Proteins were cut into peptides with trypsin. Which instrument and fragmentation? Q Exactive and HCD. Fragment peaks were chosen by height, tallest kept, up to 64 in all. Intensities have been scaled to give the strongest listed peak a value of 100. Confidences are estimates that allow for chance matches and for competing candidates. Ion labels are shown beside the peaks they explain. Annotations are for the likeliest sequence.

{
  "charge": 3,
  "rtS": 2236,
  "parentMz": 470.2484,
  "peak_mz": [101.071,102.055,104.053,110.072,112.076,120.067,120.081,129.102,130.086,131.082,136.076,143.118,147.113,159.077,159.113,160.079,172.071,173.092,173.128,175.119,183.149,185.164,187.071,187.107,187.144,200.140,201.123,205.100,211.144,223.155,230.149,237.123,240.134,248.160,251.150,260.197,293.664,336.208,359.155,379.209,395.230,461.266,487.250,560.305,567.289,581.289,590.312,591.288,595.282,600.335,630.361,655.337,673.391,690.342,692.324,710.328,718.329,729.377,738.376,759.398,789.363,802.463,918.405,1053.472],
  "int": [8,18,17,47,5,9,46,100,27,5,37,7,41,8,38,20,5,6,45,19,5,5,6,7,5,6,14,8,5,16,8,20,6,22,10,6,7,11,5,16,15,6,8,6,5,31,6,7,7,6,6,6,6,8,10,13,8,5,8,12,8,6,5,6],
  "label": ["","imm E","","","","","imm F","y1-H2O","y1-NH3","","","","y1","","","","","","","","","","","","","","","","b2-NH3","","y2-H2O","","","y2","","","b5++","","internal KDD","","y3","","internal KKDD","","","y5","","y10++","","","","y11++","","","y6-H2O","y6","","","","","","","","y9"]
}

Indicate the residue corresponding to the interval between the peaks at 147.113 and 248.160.
With a residue mass of 101.048, threonine (T) matches the gap of 101.047.

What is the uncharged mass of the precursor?
Multiplying (m/z − 1.00728) by 3 gives a neutral mass of 1407.723 Da.

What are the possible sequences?
VKKDDLEGEFTK
Match confidence: high, 99%
Alternative assignments: none found

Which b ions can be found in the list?
b5.